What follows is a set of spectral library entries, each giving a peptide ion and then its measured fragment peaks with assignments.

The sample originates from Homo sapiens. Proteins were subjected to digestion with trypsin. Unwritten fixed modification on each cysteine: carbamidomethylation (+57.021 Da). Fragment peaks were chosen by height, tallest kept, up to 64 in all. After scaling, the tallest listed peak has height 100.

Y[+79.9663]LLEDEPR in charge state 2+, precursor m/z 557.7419
645.286 100 [y5]
758.367 83 [y6]
357.118 24 [b2]
329.130 16 [a2]
516.238 15 [y4]
272.165 14
401.212 12 [y3]
759.385 8
549.276 8
332.678 7
488.106 7
515.215 7
380.157 7
362.145 7
552.253 7
272.189 7
329.177 6
548.843 6
549.252 6
627.269 6 [y5-18]
816.430 6
799.410 6
329.122 6
358.145 6
871.467 5
645.317 5
646.298 5
462.253 5
767.287 5
819.418 5
425.183 5
627.296 5
751.829 5
872.456 5
811.340 4
516.253 4
890.477 4
871.456 4 [y7]
722.353 4
340.093 4
797.306 3
784.315 3
668.274 3
645.375 3
758.460 3
844.331 3
768.302 3
667.307 3
629.127 3
657.260 3
741.381 3
799.393 3
648.466 2
740.631 2
703.350 2
359.183 2
871.482 2
587.232 2
761.067 2
520.639 2
703.494 2
401.303 1
645.706 1
1021.985 1
Conf.: good

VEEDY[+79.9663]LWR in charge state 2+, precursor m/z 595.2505
961.386 100 [y6]
832.342 39 [y5]
943.376 39 [y6-18]
1090.436 30 [y7]
536.711 27 [y7-18^2]
417.167 26
474.281 26 [y3]
545.713 19 [y7^2]
577.243 19
361.198 17 [y2]
1072.413 16 [y7-18]
975.435 15
473.188 15 [b4]
962.403 15
687.275 13
832.370 12
547.974 11
492.001 11
732.755 11
485.148 11
473.732 10
807.329 10
586.741 10 [p-17^2]
536.735 10
201.125 10 [a2]
719.749 10
581.122 10
586.229 9
691.331 9
527.089 9
528.141 9
555.192 9
578.234 9
819.406 8
712.239 8
229.120 8 [b2]
527.708 7
460.254 7
537.204 7 [y7-17^2]
610.159 7
570.185 7
717.312 7 [y4]
230.119 7
344.171 7 [y2-17]
241.079 7
520.274 7
411.198 7
948.327 6
1096.771 6
963.431 6
227.064 6
702.235 6
750.271 6
791.393 6
1074.413 6
1054.404 6
1074.433 6
643.152 6
452.087 6
705.362 6
259.088 5
943.393 5
398.084 5
804.459 5
Conf.: firm

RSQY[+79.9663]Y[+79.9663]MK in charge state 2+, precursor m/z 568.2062
559.698 100 [p-17^2]
858.260 87 [b5]
989.296 84 [b6]
615.228 83 [b4]
528.219 64
587.230 51 [a4]
559.199 48 [p-18^2]
528.728 37
560.191 30
559.686 28
519.213 24 [p-98^2]
372.194 23 [b3]
971.289 22 [b6-18]
961.313 22
979.307 20 [y6]
875.231 18 [y5-17]
217.043 18
991.296 17
962.303 17
703.159 17
559.224 16
344.202 14 [a3]
544.699 14
550.681 14
830.261 14 [a5]
552.183 13
832.259 13
840.239 13 [b5-18]
279.149 13
598.202 12 [b4-17]
521.173 12 [y3]
972.274 12 [b6-17]
944.260 12
990.351 11
617.282 11
892.275 11 [y5]
615.264 11
750.295 11
532.343 11
971.276 10
898.367 10
962.340 10
570.850 10
779.250 10
909.335 10
990.286 10
523.175 9
536.266 9
1007.342 9
1008.332 9
863.334 8
1008.298 8
570.157 8
562.950 8
597.222 8 [b4-18]
829.379 8
960.313 8
355.065 8
603.786 8
759.059 8
813.234 7
764.217 7 [y4]
529.562 7
561.999 7
Conf.: firm

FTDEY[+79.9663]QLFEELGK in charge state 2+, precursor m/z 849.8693
722.376 100 [y6]
776.335 66 [y12^2]
767.319 48 [y12-18^2]
493.195 40 [b4]
617.166 31
599.785 26
770.450 26
769.899 25
716.802 25 [y11-18^2]
575.305 24 [y5]
840.858 23 [p-18^2]
840.282 22
317.221 22 [y3]
718.309 21
641.643 20
610.071 20
828.367 20
827.890 20
1136.559 20
840.901 19
835.450 19 [y7]
707.932 19
837.457 19
632.365 19
726.310 19
836.463 18
623.326 17
785.220 17
736.220 16 [b5]
754.184 16
420.206 15
553.709 15
877.345 15
722.648 15
963.599 15
963.519 15 [y8]
959.356 14 [b7-18]
1208.535 14
452.091 13
669.658 13
865.288 13
1107.417 13 [b8-17]
1124.594 13
680.664 12
966.464 12
1206.548 12 [y9]
1207.536 12
1303.454 11
582.239 10
951.010 10
830.304 10
1206.600 10
821.015 10
1382.521 10 [b10]
1129.517 9
557.292 9 [y5-18]
1219.426 8
1073.436 8
846.266 8 [b6-18]
204.676 8
1450.593 8 [y11]
977.363 7 [b7]
1336.588 7
981.185 6
Conf.: firm

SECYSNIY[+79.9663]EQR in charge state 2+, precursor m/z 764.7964
989.409 100 [y7]
675.253 92 [y4]
656.755 47 [y9^2]
676.245 24
756.283 23 [p-17^2]
304.178 21
903.375 20
377.108 18
788.330 17 [y5]
854.330 16 [b7]
1152.461 16
656.773 13
1153.487 13 [y8+i]
1152.480 12 [y8]
540.176 12 [b4]
658.219 10 [y4-17]
724.220 10 [b6-17]
1312.505 10 [y9]
902.372 10 [y6]
324.100 10 [int. CY]
789.346 10
611.286 10
739.269 10
854.344 10
678.220 10
647.755 9 [y9-18^2]
421.169 9
676.266 9
587.251 8
674.752 8
569.172 8
675.267 8
801.298 8
609.206 8 [b5-18]
721.777 8
518.187 8
757.338 8
819.299 8
716.374 8
755.868 8
729.269 7
730.274 7
666.236 7
1163.459 7
377.126 7
597.198 7
667.299 7
525.180 7 [int. CYSN]
715.761 7
826.340 7 [a7]
401.104 7
540.166 7
657.749 7
1010.318 7
864.260 7
556.204 7
526.160 7
387.158 7
684.747 7
603.750 6
648.740 6
433.224 6
577.240 6
377.114 6 [b3]
Conf.: firm